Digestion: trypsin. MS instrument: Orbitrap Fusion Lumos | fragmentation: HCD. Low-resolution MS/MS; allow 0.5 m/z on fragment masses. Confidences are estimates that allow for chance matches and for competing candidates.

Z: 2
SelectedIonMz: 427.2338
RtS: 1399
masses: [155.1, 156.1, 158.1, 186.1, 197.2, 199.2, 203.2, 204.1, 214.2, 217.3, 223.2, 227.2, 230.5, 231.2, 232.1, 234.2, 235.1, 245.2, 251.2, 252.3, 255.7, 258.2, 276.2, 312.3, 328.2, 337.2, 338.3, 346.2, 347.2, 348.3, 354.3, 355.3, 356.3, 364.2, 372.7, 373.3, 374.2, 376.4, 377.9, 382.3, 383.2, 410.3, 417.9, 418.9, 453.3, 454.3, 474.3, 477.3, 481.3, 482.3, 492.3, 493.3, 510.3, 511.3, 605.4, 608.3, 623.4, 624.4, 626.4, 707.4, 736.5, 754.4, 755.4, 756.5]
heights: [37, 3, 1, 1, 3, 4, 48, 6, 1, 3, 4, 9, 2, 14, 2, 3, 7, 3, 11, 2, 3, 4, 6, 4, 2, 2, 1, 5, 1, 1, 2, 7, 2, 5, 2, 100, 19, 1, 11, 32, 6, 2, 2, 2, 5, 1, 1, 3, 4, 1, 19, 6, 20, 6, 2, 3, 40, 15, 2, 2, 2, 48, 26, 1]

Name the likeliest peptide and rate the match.
VMLHPEK
Chance of being right: 99%
Close rivals: nothing close

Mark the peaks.
203.2 a2; 231.2 b2; 255.7 y4++; 258.2 y2-H2O; 276.2 y2; 312.3 y5++; 355.3 y3-H2O; 373.3 y3; 374.2 y3 isotope; 377.9 y6++; 453.3 a4; 481.3 b4; 482.3 b4 isotope; 492.3 y4-H2O; 510.3 y4; 511.3 y4 isotope; 605.4 y5-H2O; 623.4 y5; 624.4 y5 isotope; 707.4 b6; 736.5 y6-H2O; 754.4 y6; 755.4 y6 isotope

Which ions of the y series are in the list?
y2, y3, y4, y5 and y6.

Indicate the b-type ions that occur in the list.
b2, b4 and b6.